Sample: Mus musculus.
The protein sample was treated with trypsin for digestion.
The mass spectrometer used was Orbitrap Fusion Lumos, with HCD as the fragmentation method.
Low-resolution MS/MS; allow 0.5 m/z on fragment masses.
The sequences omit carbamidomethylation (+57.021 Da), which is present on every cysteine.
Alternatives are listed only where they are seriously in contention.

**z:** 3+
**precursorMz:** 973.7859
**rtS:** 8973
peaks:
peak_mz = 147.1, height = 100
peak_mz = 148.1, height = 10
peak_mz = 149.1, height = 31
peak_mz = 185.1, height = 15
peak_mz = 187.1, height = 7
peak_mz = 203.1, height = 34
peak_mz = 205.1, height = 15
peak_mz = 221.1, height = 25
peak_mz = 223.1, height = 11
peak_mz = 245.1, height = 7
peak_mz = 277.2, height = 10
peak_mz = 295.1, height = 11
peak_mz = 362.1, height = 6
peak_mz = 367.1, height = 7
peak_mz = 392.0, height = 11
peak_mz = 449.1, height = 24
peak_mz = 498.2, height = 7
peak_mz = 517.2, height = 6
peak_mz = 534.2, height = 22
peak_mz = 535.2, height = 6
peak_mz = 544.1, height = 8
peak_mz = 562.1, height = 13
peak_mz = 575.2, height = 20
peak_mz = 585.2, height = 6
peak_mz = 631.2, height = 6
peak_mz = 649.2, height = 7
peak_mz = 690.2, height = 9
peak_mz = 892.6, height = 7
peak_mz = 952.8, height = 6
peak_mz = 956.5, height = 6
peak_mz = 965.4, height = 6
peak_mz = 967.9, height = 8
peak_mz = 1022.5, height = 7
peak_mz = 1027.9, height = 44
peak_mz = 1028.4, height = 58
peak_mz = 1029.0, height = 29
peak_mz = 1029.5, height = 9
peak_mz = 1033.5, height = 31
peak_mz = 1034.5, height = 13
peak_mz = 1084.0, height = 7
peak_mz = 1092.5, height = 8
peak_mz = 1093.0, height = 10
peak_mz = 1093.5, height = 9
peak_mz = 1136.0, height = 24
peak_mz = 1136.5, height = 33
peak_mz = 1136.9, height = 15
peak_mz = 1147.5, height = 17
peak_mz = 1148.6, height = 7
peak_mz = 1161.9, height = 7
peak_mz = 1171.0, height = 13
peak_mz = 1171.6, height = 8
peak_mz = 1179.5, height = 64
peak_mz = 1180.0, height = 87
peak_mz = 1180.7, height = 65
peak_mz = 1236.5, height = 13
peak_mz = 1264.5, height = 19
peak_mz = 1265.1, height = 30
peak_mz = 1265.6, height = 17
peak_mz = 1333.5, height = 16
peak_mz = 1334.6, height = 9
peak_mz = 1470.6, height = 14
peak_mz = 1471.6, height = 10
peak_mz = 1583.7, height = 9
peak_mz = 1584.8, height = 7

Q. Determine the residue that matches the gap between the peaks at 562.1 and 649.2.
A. The difference is 87.1, which corresponds to serine (S), residue mass 87.0.

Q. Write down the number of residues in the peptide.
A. Its length is 26 residues.

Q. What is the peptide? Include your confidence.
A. DEM(ox)GLSSEPNFILHWNPFVDGANTGR (0.99)

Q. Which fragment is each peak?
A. 245.1 b2 | 392.0 b3 | 449.1 b4 | 517.2 y10^2+ | 534.2 a5 | 544.1 b5-18 | 562.1 b5 | 575.2 y6 | 631.2 b6-18 | 649.2 b6 | 690.2 y7 | 892.6 y24^3+ | 967.9 p-18^3+ | 1028.4 y18^2+ | 1033.5 y10 | 1034.5 y10 iso1 | 1093.0 y19^2+ | 1136.5 y20^2+ | 1147.5 y11 | 1148.6 y11 iso1 | 1171.0 y21-17^2+ or y21-18^2+ | 1180.0 y21^2+ | 1236.5 y22^2+ | 1265.1 y23^2+ | 1333.5 y12 | 1334.6 y12 iso1 | 1470.6 y13 | 1471.6 y13 iso1 | 1583.7 y14 | 1584.8 y14 iso1